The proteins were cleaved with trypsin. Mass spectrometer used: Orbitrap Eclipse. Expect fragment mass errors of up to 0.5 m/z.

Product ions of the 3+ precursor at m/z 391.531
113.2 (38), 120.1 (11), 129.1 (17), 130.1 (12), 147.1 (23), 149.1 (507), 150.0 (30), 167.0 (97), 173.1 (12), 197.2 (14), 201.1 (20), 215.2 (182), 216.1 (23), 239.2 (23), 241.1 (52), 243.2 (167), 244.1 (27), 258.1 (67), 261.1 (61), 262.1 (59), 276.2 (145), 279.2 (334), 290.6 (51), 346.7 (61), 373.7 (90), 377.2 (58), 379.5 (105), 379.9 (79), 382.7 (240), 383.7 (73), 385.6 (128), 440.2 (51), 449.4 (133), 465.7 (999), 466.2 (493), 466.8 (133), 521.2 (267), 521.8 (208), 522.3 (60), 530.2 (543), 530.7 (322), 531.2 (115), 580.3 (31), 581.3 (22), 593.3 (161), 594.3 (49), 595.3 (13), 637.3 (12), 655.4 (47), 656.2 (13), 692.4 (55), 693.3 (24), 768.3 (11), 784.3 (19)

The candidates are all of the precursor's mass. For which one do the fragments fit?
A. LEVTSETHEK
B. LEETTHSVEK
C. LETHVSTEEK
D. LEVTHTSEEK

C, LETHVSTEEK.

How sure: confident
Ion assignments: y1 147.1, a2 215.2, b4 2+ 241.1, b2 243.2, y2-H2O 258.1, y2 276.2, b5 2+ 290.6, y6 2+ 346.7, precursor-H2O 3+ 385.6, b8 2+ 449.4, y8 2+ 465.7, y9-H2O 2+ 521.2, y9 2+ 530.2, b5 580.3, y5 593.3, y5 iso1 594.3, y6 692.4, y6 iso1 693.3, b7 768.3